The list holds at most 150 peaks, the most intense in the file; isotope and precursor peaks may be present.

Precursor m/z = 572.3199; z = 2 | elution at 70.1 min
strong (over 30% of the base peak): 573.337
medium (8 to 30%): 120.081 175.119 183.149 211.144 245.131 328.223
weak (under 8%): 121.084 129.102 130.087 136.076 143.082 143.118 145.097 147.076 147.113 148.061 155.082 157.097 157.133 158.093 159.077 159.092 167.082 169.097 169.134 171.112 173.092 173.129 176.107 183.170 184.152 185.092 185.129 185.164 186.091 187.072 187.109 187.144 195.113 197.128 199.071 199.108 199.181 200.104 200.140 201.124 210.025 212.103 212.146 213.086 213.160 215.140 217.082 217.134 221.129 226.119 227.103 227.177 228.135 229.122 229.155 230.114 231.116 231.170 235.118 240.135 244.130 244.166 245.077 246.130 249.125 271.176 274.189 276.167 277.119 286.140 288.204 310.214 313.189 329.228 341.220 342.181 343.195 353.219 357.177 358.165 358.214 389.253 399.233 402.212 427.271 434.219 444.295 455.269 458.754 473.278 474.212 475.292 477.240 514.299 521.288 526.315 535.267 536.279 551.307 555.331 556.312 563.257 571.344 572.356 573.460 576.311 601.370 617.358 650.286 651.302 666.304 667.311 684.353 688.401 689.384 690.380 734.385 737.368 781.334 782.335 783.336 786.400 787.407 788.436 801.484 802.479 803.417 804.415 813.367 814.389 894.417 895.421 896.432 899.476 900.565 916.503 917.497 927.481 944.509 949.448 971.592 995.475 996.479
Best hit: [+43.0058]-AILNYHLTR (prob. 0.80)
Measured neutral mass: 1142.625 Da
Peaks accounted for: imm. Y 136.076; y1-NH3 158.093; y1 175.119; a2 200.140; b2 228.135; y2 276.167; b3 341.220; y3 389.253; y6^2 402.212; a4 427.271; b4 455.269; y7^2 458.754; y4 526.315; y5 689.384; b6-H2O 737.368; y6-NH3 786.400; y6-NH3 isotope 787.407; y6 803.417; y6 isotope 804.415; y7-NH3 899.476; y7 916.503

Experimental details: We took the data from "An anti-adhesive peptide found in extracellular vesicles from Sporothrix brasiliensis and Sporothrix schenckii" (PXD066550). This sample is of Sporothrix sp. origin. Enzyme used for proteolysis: trypsin. Fragmentation was carried out by HCD, with Orbitrap Exploris 480 as the instrument.